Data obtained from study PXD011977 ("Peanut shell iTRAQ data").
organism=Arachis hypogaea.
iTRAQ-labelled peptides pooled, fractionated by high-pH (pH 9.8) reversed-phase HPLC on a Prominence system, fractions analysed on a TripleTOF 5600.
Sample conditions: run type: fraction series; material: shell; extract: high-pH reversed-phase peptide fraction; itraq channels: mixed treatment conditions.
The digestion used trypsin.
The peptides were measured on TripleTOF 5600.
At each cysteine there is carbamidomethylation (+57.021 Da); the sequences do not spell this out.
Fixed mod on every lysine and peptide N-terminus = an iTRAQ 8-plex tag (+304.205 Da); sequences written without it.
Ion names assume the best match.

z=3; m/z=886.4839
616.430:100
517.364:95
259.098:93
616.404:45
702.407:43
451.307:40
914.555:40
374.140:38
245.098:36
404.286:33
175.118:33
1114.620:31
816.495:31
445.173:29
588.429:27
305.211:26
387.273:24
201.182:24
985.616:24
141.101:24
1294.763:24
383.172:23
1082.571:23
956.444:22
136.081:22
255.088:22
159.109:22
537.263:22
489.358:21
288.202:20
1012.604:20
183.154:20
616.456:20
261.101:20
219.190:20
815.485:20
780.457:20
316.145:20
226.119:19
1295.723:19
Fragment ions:
y1 +R	175.118
y2 +L	288.202
y3 +V	387.273
y6 +TVD	702.407
y7 +I	815.485
y8 +V	914.555
y9 +A	985.616
b1 +V	404.286
b2 +L	517.364
b3 +V	616.430
a3	588.429
PM[Oxidation]EA internal	445.173
cleaved tag	305.211
Sequence: VLVPIADGTEPM[Oxidation]EAVITVDVLR [highly likely, 90%]
Modified residues: oxidation on M12
Elemental formula: C111[13C]7H201N28[15N]O37S
Calculated monoisotopic mass: 2656.4664 Da
Share of listed intensity explained: 41%
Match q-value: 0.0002